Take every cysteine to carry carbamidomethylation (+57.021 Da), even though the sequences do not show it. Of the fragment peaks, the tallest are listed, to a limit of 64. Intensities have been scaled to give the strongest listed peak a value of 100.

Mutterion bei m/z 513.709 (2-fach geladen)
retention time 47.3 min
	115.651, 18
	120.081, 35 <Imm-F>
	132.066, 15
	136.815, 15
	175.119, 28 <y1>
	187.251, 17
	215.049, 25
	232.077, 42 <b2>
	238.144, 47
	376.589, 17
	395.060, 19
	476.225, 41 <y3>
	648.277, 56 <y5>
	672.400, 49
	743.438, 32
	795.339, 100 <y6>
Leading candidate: ACFGDWDR
P(correct): 99%
Modifications: only the fixed ones
Chemical formula: C44H59N13O14S
Theoretical neutral mass: 1025.4025 Da
Protein: Laminin subunit beta-2 (LAMB2, P55268)
Taxon: Homo sapiens
Precursor neutral mass: 1025.403 Da
Residues the ladder does not order: A1-C2, G4-D5, W6-D7

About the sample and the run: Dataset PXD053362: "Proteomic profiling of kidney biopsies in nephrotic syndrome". Sample organism: Homo sapiens. Sample conditions: material: laser-microdissected kidney biopsy tissue (FFPE); clinical group: idiopathic nephrotic syndrome. Enzymatic digestion was performed using trypsin. MS/MS on Orbitrap Exploris 480, fragmentation by HCD.